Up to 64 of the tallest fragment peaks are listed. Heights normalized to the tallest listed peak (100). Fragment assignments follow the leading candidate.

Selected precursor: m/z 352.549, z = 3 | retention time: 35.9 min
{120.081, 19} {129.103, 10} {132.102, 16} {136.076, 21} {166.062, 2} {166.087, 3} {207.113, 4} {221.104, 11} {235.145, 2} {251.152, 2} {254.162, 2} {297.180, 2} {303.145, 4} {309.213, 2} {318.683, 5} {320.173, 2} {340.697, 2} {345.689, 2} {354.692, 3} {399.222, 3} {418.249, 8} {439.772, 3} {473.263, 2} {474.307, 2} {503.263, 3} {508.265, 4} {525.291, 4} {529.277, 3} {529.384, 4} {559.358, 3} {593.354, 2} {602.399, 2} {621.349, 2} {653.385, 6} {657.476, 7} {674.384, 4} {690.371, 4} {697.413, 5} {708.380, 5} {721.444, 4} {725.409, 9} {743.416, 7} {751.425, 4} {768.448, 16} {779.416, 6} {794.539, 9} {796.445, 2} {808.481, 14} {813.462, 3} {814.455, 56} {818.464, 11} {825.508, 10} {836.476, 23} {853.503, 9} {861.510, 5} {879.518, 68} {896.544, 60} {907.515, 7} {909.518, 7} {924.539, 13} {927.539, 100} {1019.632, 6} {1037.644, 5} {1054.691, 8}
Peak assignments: y8 = 927.539, a8 = 896.544, b7-NH3 = 836.476, y1 = 132.102, b8 = 924.539, a7 = 825.508, b7 = 853.503, PRDRIS internal = 725.409, b7-H2O++ = 418.249, b8-NH3 = 907.515, b5 = 653.385, b5-NH3++ = 318.683, y6 = 674.384, PRDR internal = 525.291, y7-NH3 = 813.462, y5 = 559.358
Sequence: KPRDRISAI
ID confidence: 99%
Backbone bonds with an ion: 6 of 8 | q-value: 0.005 | Source protein: Glycerophosphodiester phosphodiesterase 1 (GDE1, Q9NZC3) | Location: 60-68 | Observed mass: 1054.625 Da | Residues the ladder does not order: P2-R3, I6-S7

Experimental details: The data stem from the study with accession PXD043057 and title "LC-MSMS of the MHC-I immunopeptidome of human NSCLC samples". Organism of origin: Homo sapiens. Experimental condition: material: lung tumor tissue; clinical group: non-small cell lung carcinoma; extract: MHC class I immunoprecipitation (W6/32), eluted peptides. No protease step here; the peptides were measured undigested. These spectra were measured on orbitrap.